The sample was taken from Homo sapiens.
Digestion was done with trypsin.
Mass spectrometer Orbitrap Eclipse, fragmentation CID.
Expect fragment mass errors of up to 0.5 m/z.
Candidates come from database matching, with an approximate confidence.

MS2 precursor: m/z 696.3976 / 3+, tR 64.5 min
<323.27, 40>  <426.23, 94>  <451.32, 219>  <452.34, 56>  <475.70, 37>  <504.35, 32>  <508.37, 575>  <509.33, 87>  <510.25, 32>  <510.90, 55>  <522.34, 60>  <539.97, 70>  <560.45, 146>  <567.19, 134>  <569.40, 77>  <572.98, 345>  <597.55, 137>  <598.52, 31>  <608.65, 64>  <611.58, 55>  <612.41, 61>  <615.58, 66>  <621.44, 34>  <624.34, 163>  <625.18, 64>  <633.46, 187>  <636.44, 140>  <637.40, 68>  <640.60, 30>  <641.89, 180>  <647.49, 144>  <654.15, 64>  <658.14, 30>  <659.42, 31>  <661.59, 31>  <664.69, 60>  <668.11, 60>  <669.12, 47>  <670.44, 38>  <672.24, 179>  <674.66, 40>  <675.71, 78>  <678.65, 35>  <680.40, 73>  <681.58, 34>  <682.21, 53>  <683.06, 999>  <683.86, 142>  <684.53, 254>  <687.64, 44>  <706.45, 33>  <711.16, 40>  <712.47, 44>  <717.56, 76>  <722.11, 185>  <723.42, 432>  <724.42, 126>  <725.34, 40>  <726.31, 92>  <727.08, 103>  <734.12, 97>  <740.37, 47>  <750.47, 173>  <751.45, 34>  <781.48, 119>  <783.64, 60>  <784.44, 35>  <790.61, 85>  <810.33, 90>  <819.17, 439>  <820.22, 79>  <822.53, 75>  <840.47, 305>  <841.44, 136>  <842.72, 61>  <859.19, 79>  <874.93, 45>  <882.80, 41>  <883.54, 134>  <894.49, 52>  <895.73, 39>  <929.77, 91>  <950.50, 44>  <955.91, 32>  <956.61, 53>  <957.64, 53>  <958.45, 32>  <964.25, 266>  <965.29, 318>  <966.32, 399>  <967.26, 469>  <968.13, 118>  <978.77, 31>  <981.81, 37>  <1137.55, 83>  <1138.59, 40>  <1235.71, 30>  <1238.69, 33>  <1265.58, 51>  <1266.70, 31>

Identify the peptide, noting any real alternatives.
(+304.21)-YLMQPSLQVSQGK(+304.21) (99%)

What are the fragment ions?
* 451.32 = y(1)
* 452.34 = y(1) isotope
* 508.37 = y(2)
* 509.33 = y(2) isotope
* 560.45 = b(7)-H2O^2
* 624.34 = y(9)^2 or b(8)-H2O^2
* 633.46 = b(8)^2
* 636.44 = y(3)
* 637.40 = y(3) isotope
* 683.06 = b(9)^2
* 706.45 = y(4)-NH3
* 712.47 = b(3)
* 723.42 = y(4)
* 724.42 = y(4) isotope
* 726.31 = b(10)^2
* 781.48 = b(11)-H2O^2
* 790.61 = b(11)^2
* 810.33 = y(12)^2 or b(12)-H2O^2
* 819.17 = b(12)^2
* 822.53 = y(5)
* 840.47 = b(4)
* 841.44 = b(4) isotope
* 950.50 = y(6)
* 1137.55 = b(7)
* 1138.59 = b(7) isotope

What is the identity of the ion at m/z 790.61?
Assignment for m/z 790.61: b(11)^2, i.e. the first 11 residues (YLMQPSLQVSQ), charge 2+.

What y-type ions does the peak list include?
y1, y2, y3, y4, y5 and y6.

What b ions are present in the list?
b3, b4, b7, b8, b9, b10, b11 and b12.